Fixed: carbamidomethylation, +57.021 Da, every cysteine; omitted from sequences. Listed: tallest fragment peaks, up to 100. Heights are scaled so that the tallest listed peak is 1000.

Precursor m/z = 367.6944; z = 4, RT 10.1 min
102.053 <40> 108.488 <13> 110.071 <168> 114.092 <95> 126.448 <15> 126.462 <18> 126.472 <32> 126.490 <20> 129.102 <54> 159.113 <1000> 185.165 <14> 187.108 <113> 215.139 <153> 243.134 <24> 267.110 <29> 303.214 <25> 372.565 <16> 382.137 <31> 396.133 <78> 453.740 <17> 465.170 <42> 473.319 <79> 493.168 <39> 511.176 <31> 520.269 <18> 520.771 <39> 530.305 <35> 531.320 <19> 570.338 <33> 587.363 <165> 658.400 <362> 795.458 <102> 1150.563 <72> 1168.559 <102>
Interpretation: SVLEDEHANGLRK
Confidence in the match: 99%
Could also be: nothing close
Source protein: RhoGAP group protein (SMACR_01245, A0A8S8ZDK2) | Species: Sordaria macrospora | Residues the ladder does not order: S1-V2, L3-E4, D5-E6, G10-L11, R12-K13
Marked peaks: 159.113 [a(2)], 658.400 [y(6)], 110.071 [immonium H], 587.363 [y(5)], 215.139 [int LE-CO], 187.108 [b(2)], 795.458 [y(7)], 473.319 [y(4)], 1150.563 [y(10)-H2O], 129.102 [y(1)-H2O], 570.338 [y(5)-NH3], 382.137 [int DEH], 511.176 [int EDEH], 267.110 [int EH], 303.214 [y(2)], 243.134 [int LE], 520.269 [y(9)++]

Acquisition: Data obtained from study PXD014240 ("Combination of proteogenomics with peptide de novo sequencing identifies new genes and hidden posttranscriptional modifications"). Source species: Sordaria macrospora. Experimental condition: strain: R19027 (wild type); genotype: wild type; genome: PRJNA391581; material: mycelium; time: 7 days; medium: BMM liquid medium; method: trypsin digestion, pH 8. enzyme=trypsin.